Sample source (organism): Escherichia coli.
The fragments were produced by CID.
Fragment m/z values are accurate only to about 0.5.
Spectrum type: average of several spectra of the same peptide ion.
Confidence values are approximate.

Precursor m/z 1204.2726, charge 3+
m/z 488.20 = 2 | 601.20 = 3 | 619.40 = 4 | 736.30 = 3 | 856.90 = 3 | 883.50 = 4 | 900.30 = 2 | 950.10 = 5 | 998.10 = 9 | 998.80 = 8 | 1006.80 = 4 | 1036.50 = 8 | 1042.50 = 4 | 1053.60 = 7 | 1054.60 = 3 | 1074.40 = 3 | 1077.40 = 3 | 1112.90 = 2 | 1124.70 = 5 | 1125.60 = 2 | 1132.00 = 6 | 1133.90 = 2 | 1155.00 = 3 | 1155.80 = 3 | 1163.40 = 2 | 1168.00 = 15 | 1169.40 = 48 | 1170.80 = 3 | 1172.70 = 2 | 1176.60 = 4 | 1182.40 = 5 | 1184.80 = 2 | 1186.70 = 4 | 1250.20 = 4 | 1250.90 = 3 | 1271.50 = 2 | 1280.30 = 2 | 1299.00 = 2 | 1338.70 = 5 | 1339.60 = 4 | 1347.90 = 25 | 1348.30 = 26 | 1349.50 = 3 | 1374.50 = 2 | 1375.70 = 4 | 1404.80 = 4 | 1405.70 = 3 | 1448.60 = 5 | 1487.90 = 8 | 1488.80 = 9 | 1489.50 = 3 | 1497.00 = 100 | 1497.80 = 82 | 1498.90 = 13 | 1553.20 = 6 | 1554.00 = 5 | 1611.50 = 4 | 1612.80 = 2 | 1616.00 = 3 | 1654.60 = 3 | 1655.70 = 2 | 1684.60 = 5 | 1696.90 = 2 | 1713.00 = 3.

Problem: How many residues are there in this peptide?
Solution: Length: 35 residues.

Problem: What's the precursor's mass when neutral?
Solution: 3609.796 Da [(m/z − 1.00728) × 3].

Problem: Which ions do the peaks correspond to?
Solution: {"736.30": "y7", "883.50": "y8", "1053.60": "y10", "1124.70": "y11", "1006.80": "y19(2+)", "1347.90": "y26(2+)", "1404.80": "y27(2+)", "1497.00": "y29(2+)", "1696.90": "y33(2+)", "1616.00": "b32(2+)", "1036.50": "y10-NH3", "1487.90": "y29-H2O(2+)", "488.20": "b5-H2O", "601.20": "b6-H2O", "900.30": "b9-NH3", "1054.60": "y10 M+1", "1125.60": "y11 M+1"}

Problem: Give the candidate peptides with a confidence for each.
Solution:
1. FAGDDLPSNPVAC[Carbamidomethyl]ALAIADKMDTLAGIFGIGQHPK [99%]

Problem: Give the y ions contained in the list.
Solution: y7, y8, y10, y11, y19, y26, y27, y29 and y33.